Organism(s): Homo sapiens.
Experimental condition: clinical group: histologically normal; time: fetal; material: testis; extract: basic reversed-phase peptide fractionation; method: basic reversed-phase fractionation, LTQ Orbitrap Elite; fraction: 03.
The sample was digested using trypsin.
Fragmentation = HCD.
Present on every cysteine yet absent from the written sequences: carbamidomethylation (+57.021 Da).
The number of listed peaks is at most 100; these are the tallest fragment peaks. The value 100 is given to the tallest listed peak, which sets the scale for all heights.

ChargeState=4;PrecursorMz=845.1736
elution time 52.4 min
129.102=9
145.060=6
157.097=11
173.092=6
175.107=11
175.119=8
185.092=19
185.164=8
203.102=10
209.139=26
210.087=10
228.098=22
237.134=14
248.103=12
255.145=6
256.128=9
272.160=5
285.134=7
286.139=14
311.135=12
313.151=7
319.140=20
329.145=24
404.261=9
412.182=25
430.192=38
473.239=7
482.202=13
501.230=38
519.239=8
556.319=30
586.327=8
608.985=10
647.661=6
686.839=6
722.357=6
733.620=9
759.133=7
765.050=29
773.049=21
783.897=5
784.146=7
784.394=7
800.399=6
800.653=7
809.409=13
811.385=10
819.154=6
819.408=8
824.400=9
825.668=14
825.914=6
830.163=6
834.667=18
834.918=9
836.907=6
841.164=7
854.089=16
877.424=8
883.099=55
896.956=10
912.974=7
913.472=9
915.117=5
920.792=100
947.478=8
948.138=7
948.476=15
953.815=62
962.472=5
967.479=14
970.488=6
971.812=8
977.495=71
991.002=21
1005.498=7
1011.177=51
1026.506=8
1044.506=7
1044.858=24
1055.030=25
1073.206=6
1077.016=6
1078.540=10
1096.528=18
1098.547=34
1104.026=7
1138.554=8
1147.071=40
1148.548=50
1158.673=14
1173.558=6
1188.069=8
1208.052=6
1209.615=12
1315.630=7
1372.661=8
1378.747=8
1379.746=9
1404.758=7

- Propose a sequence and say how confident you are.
  (+43.01)-TTTTAVISKDFTEDRIWLNGREEDVGQPR
ID confidence: 0.99

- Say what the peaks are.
  175.119 (y1); 556.319 (y5); 834.918 (y14++); 912.974 (y15++); 608.985 (y15+++); 970.488 (y16++); 773.049 (y19+++); 811.385 (y20+++); 854.089 (y21+++); 883.099 (y22+++); 920.792 (y23+++); 953.815 (y24+++); 977.495 (y25+++); 1011.177 (y26+++); 1044.858 (y27+++); 783.897 (y27++++); 1078.540 (y28+++); 145.060 (b1); 519.239 (b5); 1147.071 (b20++); 765.050 (b20+++); 255.145 (y2-NH3); 825.914 (y14-H2O++); 1077.016 (y18-NH3++); 1315.630 (y22-NH3++); 228.098 (b2-H2O); 329.145 (b3-H2O); 430.192 (b4-H2O); 501.230 (b5-H2O); 1138.554 (b20-NH3++); 129.102 (internal VG-CO); 157.097 (internal VG); 173.092 (internal TA); 175.107 (internal TT-CO); 185.092 (internal TT-H2O); 203.102 (internal TT); 272.160 (internal TAV); 784.146 (y27++++ isotope); 784.394 (y27++++ 2nd isotope); 913.472 (y15++ isotope)